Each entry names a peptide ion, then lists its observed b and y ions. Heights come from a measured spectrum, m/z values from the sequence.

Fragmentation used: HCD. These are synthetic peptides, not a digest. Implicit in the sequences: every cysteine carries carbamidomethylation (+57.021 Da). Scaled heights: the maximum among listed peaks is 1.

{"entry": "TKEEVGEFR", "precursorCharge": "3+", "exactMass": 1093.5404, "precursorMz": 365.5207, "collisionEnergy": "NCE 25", "MZ": [175.119, 230.150, 244.621, 254.629, 322.187, 359.193, 387.187, 451.230, 488.235, 497.254, 508.251, 587.304, 607.320, 644.325, 865.405], "intensity": [0.090, 0.070, 0.040, 0.030, 0.560, 0.050, 0.020, 0.170, 0.330, 0.040, 1.000, 0.020, 0.040, 0.020, 0.010], "assignment": ["y(1)", "b(2)", "b(4)^2", "y(4)^2", "y(2)", "b(3)", "b(7)^2", "y(3)", "b(4)", "y(8)^2", "y(4)", "b(5)", "y(5)", "b(6)", "y(7)"]}

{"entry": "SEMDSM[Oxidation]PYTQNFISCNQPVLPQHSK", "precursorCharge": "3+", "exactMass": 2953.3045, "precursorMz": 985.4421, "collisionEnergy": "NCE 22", "MZ": [217.082, 453.264, 463.149, 550.181, 596.315, 697.217, 697.846, 709.399, 884.944, 905.520, 948.973, 999.497, 1129.555, 1203.073, 1246.589, 1304.102, 1369.622], "intensity": [0.160, 0.080, 0.120, 0.080, 0.200, 0.240, 0.080, 0.040, 0.040, 0.120, 0.040, 0.080, 1.000, 0.080, 0.160, 0.120, 0.080], "assignment": ["b(2)", "y(8)^2", "b(4)", "b(5)", "y(5)", "b(6)", "y(12)^2", "y(6)", "y(15)^2", "y(8)", "y(16)^2", "y(17)^2", "y(19)^2", "y(20)^2", "y(21)^2", "y(22)^2", "y(23)^2"]}

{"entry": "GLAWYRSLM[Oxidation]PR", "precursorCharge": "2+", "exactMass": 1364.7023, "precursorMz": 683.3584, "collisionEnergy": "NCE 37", "MZ": [171.113, 175.119, 242.150, 272.172, 428.229, 619.323, 747.394, 834.426, 947.510, 1094.545], "intensity": [1.000, 0.500, 0.500, 0.500, 0.200, 0.200, 0.200, 0.200, 0.200, 0.200], "assignment": ["b(2)", "y(1)", "b(3)", "y(2)", "b(4)", "y(5)", "b(6)", "b(7)", "b(8)", "b(9)"]}

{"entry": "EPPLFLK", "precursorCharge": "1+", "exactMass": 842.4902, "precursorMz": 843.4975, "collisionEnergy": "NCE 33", "MZ": [147.113, 227.103, 260.197, 324.155, 407.265, 437.239, 584.308, 617.402, 697.392, 714.455], "intensity": [0.190, 0.120, 0.140, 0.150, 0.490, 0.130, 0.340, 0.510, 0.350, 1.000], "assignment": ["y(1)", "b(2)", "y(2)", "b(3)", "y(3)", "b(4)", "b(5)", "y(5)", "b(6)", "y(6)"]}

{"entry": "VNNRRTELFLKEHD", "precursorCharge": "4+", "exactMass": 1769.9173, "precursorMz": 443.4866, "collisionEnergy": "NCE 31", "MZ": [134.045, 264.624, 271.104, 290.823, 320.686, 321.166, 371.209, 394.701, 400.146, 415.235, 435.731, 451.243, 484.263, 492.273, 500.948, 519.943, 528.241, 546.634, 557.957, 565.807, 622.349, 641.325, 686.396, 750.918, 788.394], "intensity": [0.150, 0.040, 0.300, 0.040, 0.020, 0.050, 0.020, 0.020, 0.200, 0.070, 0.870, 0.030, 0.030, 0.860, 0.030, 0.010, 0.390, 0.380, 0.050, 1.000, 0.150, 0.170, 0.050, 0.010, 0.030], "assignment": ["y(1)", "y(4)^2", "y(2)", "b(7)^3", "b(5)^2", "y(5)^2", "b(6)^2", "y(6)^2", "y(3)", "b(10)^3", "b(7)^2", "y(7)^2", "b(4)", "b(8)^2", "b(12)^3", "y(12)^3", "y(4)", "b(13)^3", "y(13)^3", "b(9)^2", "b(10)^2", "y(5)", "b(11)^2", "b(12)^2", "y(6)"]}

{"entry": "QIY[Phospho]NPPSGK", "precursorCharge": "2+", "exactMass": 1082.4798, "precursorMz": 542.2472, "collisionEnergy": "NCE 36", "MZ": [147.113, 204.134, 242.150, 291.166, 388.219, 485.272, 599.223, 599.315, 842.344, 955.428], "intensity": [0.060, 0.140, 0.020, 0.150, 0.340, 1.000, 0.010, 0.060, 0.110, 0.020], "assignment": ["y(1)", "y(2)", "b(2)", "y(3)", "y(4)", "y(5)", "b(4)", "y(6)", "y(7)", "y(8)"]}

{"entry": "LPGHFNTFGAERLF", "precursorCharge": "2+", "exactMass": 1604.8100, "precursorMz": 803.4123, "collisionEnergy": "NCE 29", "MZ": [211.144, 268.166, 405.224, 435.271, 552.293, 564.314, 635.351, 664.331, 666.336, 669.833, 692.373, 698.344, 720.873, 746.870, 767.383, 839.441, 914.452, 940.489, 1042.510, 1054.532, 1171.553, 1201.600, 1338.659, 1395.680, 1492.733], "intensity": [0.050, 0.010, 0.120, 0.060, 0.080, 0.030, 0.020, 0.100, 0.040, 0.340, 0.120, 0.200, 0.060, 1.000, 0.020, 0.110, 0.020, 0.120, 0.010, 0.270, 0.030, 0.300, 0.030, 0.150, 0.020], "assignment": ["b(2)", "b(3)", "b(4)", "y(3)", "b(5)", "y(4)", "y(5)", "b(12)^2", "b(6)", "y(11)^2", "y(6)", "y(12)^2", "b(13)^2", "y(13)^2", "b(7)", "y(7)", "b(8)", "y(8)", "b(10)", "y(9)", "b(11)", "y(10)", "y(11)", "y(12)", "y(13)"]}

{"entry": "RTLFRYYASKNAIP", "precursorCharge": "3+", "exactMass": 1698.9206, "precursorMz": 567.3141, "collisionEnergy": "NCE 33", "MZ": [116.071, 229.155, 337.708, 500.772, 536.290, 579.806, 643.854, 700.399, 700.875, 736.394, 792.936], "intensity": [0.931, 0.069, 0.069, 0.028, 0.097, 0.236, 0.500, 0.069, 0.431, 1.000, 0.694], "assignment": ["y(1)", "y(2)", "b(5)^2", "b(7)^2", "b(8)^2", "b(9)^2", "b(10)^2", "y(7)", "b(11)^2", "b(12)^2", "b(13)^2"]}

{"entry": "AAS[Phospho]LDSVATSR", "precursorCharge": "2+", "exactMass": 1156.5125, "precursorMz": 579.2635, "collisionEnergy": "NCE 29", "MZ": [143.081, 175.119, 262.151, 310.080, 363.199, 434.236, 533.304, 538.191, 620.336, 735.363, 848.447, 1015.446], "intensity": [0.080, 0.030, 0.060, 0.100, 0.130, 0.500, 0.190, 0.040, 0.620, 1.000, 0.160, 0.080], "assignment": ["b(2)", "y(1)", "y(2)", "b(3)", "y(3)", "y(4)", "y(5)", "b(5)", "y(6)", "y(7)", "y(8)", "y(9)"]}

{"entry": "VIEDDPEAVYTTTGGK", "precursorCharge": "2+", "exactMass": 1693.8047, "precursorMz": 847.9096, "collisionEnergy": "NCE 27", "MZ": [147.113, 204.134, 213.160, 261.156, 342.202, 362.203, 457.229, 463.251, 562.285, 564.299, 572.256, 619.799, 727.362, 741.833, 798.375, 826.430, 869.389, 897.468, 968.457, 1026.510, 1123.563, 1131.520, 1238.590, 1353.617, 1482.659], "intensity": [0.010, 0.020, 0.660, 0.080, 0.150, 0.090, 0.100, 0.110, 0.250, 0.240, 0.270, 0.040, 0.550, 0.050, 0.070, 0.250, 0.080, 0.210, 0.050, 0.090, 1.000, 0.020, 0.190, 0.290, 0.430], "assignment": ["y(1)", "y(2)", "b(2)", "y(3)", "b(3)", "y(4)", "b(4)", "y(5)", "y(11)^2", "y(6)", "b(5)", "y(12)^2", "y(7)", "y(14)^2", "y(15)^2", "y(8)", "b(8)", "y(9)", "b(9)", "y(10)", "y(11)", "b(10)", "y(12)", "y(13)", "y(14)"]}